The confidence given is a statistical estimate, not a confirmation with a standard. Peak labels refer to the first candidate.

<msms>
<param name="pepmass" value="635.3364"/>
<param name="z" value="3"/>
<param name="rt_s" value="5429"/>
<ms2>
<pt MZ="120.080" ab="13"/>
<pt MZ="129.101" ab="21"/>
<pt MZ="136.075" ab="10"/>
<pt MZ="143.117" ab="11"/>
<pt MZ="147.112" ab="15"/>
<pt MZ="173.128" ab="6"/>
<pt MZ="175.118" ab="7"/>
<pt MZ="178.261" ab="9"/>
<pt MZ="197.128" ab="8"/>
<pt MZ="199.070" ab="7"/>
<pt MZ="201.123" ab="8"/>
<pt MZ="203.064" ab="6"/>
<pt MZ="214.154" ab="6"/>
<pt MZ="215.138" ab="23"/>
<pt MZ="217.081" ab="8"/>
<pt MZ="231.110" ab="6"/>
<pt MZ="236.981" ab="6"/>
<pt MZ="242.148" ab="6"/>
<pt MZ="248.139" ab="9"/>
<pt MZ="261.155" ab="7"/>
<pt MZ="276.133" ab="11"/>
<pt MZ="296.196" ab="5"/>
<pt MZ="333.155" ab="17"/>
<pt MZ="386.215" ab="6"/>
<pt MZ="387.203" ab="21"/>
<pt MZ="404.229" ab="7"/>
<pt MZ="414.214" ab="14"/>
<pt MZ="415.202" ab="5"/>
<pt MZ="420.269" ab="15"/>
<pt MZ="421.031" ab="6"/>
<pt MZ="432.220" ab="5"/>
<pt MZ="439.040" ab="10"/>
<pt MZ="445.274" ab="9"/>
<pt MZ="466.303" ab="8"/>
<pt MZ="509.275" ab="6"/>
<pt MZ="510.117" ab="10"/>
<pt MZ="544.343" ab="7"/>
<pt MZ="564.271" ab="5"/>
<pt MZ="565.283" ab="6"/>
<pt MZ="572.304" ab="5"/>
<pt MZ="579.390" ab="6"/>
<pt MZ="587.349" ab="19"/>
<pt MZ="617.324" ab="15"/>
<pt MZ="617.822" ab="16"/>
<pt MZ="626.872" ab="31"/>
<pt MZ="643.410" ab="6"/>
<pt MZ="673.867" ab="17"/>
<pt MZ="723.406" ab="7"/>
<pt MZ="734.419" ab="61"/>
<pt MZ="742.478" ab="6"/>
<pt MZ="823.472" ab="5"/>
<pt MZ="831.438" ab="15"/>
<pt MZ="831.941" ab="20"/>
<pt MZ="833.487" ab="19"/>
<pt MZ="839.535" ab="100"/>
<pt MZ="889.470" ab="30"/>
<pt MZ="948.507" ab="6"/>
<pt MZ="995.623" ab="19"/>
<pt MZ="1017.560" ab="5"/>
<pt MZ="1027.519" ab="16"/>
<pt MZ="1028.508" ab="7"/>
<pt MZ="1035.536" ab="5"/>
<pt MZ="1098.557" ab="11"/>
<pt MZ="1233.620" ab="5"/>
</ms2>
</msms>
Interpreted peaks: y7+ = 889.470, a2+ = 215.138, y14++ 13C = 831.941, y11++ = 673.867, y10++ 13C = 617.822, y14++ = 831.438, y10++ = 617.324, F immonium = 120.080, y1+ = 175.118, y12++ = 723.406, y4+ = 565.283, y10+ = 1233.620, y8+ = 1017.560
Match: EISEVISEKPQVWFGR [near certain]
Modified residues: none; Formula: C87H134N22O26; Calculated mass: 1902.9840 Da; Precursor mass error: +1.8 ppm; Intensity explained: 22%; Order not shown by the fragments: E1-I2, S3-E4, S7-E8, P10-V12, W13-G15
Another precursor seems to contribute: QFGVPVVVAINK [z=2] - y1+ = 147.112, y2+ = 261.155, b2+ = 276.133, b3+ = 333.155, y4+ = 445.274, y5+ = 544.343, y7+ = 742.478, y8+ = 839.535, y10+ = 995.623

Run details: Sample conditions: organism: Saccharomyces cerevisiae. Digestion of the proteins employed trypsin. MS2 fragmentation method: HCD.